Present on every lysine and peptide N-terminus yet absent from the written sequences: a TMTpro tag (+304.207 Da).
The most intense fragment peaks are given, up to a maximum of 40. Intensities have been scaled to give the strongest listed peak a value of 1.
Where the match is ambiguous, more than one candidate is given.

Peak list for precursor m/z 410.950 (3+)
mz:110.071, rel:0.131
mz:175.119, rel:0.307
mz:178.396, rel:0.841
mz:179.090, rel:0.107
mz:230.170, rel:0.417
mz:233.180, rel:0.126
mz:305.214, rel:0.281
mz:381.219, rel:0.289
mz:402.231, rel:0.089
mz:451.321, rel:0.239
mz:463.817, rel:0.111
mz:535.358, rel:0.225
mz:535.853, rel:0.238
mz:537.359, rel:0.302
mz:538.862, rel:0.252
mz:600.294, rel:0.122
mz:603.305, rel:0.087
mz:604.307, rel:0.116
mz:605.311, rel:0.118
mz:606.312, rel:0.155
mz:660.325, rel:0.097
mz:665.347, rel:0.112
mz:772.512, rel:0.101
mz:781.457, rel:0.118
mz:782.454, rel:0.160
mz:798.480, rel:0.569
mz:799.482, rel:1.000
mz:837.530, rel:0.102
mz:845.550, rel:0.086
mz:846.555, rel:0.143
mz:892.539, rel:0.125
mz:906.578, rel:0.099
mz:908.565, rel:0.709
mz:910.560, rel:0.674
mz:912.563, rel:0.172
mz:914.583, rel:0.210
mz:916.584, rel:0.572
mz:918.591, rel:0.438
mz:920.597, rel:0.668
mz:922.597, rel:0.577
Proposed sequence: no confident match
Precursor neutral mass: 1229.828 Da

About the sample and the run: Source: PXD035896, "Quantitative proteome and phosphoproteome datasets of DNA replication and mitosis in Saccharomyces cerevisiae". Origin (species): Saccharomyces cerevisiae. Conditions of this sample: strain: W303; material: cells; genotype: wild type; medium: YEPD (yeast extract, peptone, glucose); method: TMT isobaric labelling. The protease here was trypsin. Ions fragmented via HCD.